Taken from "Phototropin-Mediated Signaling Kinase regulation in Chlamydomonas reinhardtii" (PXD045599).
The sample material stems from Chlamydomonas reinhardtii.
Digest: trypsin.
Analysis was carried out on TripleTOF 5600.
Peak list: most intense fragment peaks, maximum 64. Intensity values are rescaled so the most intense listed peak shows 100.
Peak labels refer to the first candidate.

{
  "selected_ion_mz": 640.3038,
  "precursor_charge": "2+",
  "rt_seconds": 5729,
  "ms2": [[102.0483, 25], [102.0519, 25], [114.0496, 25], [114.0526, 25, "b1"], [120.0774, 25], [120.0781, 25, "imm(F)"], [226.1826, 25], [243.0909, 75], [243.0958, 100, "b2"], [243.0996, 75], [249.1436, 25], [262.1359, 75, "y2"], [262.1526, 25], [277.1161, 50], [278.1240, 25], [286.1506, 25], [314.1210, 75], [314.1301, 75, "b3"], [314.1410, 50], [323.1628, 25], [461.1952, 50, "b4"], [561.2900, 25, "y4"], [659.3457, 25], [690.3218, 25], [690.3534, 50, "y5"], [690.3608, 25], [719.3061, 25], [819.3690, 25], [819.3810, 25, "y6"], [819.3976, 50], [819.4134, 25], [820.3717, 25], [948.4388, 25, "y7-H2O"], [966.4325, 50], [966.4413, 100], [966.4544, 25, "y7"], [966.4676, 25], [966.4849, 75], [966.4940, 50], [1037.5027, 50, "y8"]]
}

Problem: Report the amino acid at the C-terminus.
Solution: K = lysine.

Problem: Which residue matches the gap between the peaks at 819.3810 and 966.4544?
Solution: They sit 147.0734 apart, and that matches phenylalanine (F) (residue mass 147.0684).

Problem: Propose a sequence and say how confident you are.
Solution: (ac)-AEAFEEWLDK
How sure: 0.99

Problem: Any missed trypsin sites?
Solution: None present.

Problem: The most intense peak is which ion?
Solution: The identity of the m/z 243.0958 peak is b2: the first 2 residues (AE), charge 1+.

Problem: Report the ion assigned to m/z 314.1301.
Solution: m/z 314.1301, ion b3, the first 3 residues (AEA), charge 1+.